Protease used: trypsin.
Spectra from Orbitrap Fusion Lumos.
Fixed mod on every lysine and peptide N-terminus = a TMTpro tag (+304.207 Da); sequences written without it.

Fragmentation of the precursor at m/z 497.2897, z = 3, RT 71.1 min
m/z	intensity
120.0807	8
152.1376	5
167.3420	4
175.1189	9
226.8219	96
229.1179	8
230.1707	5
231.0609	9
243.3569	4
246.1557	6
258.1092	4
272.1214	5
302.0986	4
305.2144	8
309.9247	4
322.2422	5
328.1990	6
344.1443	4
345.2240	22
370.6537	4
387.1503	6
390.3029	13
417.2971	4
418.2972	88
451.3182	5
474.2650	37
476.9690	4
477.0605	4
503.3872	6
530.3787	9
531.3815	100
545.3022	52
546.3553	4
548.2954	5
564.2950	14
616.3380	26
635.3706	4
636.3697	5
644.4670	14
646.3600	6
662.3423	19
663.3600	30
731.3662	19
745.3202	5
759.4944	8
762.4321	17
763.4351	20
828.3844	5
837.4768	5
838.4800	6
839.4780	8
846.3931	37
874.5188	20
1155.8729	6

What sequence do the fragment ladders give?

The precursor's neutral mass is 1488.847 Da, given m/z 497.2897 and charge 3+.

The y ladder begins at 19.018 (water plus a proton) and is read from the C-terminus:
y1 175.1189: +156.1011 = R
y2 246.1557: +71.0368 = A
y3 345.2240: +99.0683 = V
y4 474.2650: +129.0410 = E
y5 545.3022: +71.0372 = A
y6 616.3380: +71.0358 = A
y7 731.3662: +115.0282 = D
y8 846.3931: +115.0269 = D
Step from the last y ion to MH+: 643.46 = unidentified residues

We read the b series from the N-terminus, starting from a proton (1.007):
b1 418.2972: +417.2899 = L/I with the terminal +304.21
b2 531.3815: +113.0843 = L/I
b3 644.4670: +113.0855 = L/I
b4 759.4944: +115.0274 = D
b5 874.5188: +115.0244 = D

The sequence assigned to this spectrum is IIIDDAAEVAR, and its computed mass is 1488.847 Da. These steps cannot tell L from I.

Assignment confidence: near certain
Annotation: y1 at 175.1189, y2 at 246.1557, y3 at 345.2240, y4 at 474.2650, y5 at 545.3022, y6 at 616.3380, y7 at 731.3662, y8 at 846.3931, b1 at 418.2972, b2 at 531.3815, b3 at 644.4670, b4 at 759.4944, b5 at 874.5188, y3-NH3 at 328.1990, y8-H2O at 828.3844, a1 at 390.3029, a2 at 503.3872, ID internal at 229.1179, DD internal at 231.0609, DAA internal at 258.1092, AAE internal at 272.1214, DDA internal at 302.0986, IDD internal at 344.1443, DAAE internal at 387.1503, cleaved tag at 305.2144